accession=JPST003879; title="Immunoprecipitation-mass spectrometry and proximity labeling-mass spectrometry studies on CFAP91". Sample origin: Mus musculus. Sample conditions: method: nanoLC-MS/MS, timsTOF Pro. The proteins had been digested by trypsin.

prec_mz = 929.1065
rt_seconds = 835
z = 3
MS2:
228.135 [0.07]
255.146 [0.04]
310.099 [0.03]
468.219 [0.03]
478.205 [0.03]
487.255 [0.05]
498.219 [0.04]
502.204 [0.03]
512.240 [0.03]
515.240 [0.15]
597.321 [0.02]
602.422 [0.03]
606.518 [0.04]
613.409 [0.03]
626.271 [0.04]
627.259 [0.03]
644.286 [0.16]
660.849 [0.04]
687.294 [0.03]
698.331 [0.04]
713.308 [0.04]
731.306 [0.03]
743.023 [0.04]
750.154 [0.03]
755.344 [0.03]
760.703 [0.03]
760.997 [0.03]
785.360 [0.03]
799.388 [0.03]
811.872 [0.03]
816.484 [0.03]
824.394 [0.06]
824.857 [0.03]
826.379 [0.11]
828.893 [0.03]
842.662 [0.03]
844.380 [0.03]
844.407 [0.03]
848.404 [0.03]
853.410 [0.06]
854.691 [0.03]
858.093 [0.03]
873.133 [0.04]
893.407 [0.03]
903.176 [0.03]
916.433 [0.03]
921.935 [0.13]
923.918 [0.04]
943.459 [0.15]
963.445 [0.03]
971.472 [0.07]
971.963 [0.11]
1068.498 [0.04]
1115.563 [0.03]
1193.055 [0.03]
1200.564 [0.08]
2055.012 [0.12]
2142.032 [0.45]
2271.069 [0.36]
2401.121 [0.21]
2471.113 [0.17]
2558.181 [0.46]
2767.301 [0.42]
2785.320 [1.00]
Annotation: 228.135 is b2, 478.205 is y4, 515.240 is b5, 626.271 is b6-H2O, 644.286 is b6, 713.308 is b7-H2O, 731.306 is b7, 785.360 is y13^2, 824.394 is y22^3, 826.379 is b8-H2O, 828.893 is y14^2, 844.407 is b8, 921.935 is y16^2, 943.459 is b9, 971.472 is y17^2, 1200.564 is y21^2, 2055.012 is y18, 2142.032 is y19, 2271.069 is y20, 2558.181 is y23, 2785.320 is parent
Top candidate: [Carbamidomethyl]-GLSAEESLVSVSTEDTLFQKEEDSK
How sure: 40%
Alternative assignments: none in contention
Observed mass: 2784.298 Da